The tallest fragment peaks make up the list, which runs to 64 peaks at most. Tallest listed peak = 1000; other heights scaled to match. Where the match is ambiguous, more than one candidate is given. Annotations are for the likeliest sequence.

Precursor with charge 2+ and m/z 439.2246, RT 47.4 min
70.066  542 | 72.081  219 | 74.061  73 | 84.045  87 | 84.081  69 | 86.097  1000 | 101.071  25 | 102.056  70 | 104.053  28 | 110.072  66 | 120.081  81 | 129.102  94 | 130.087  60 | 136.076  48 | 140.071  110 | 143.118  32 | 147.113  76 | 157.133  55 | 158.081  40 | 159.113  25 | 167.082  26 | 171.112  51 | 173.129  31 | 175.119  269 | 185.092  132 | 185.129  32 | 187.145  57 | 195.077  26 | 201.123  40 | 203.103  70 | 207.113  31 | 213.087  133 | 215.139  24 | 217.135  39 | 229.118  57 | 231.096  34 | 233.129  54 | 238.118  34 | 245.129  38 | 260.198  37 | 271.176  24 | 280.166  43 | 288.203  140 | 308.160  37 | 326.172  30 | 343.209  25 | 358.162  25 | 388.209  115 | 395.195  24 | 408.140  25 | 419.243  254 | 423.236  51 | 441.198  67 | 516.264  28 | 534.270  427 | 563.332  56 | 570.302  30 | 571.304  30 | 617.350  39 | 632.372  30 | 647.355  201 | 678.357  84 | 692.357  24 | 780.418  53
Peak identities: 175.12: y1 +R, 288.20: y2 +I, 419.24: y3 +M, 534.27: y4 +D, 647.36: y5 +L, 231.10: b2 +ET, 271.18: y2-NH3, 516.26: y4-H2O, 213.09: b2-H2O, 326.17: b3-H2O, 441.20: b4-H2O, 102.06: a1, 203.10: a2, 187.15: int TL-CO, 201.12: int LD-CO, 215.14: int TL, 229.12: int LD, 74.06: T immonium, 84.05: E-H2O immonium, 86.10: L/I immonium, 104.05: M immonium
Top candidate: ETLDMIR
Assignment confidence: confident
PTMs: none; Molecular formula: C36H64N10O13S; Theoretical neutral mass: 876.4375 Da; Mass error: -3.3 ppm; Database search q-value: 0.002; Residues whose order the peaks leave open: E1-T2

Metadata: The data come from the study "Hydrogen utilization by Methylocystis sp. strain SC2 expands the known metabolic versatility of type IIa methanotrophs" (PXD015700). Organism of origin: Methylocystis hydrogenophila. The sample: strain: SC2; material: cells. The proteins underwent trypsin digestion. Spectrometer: Q Exactive.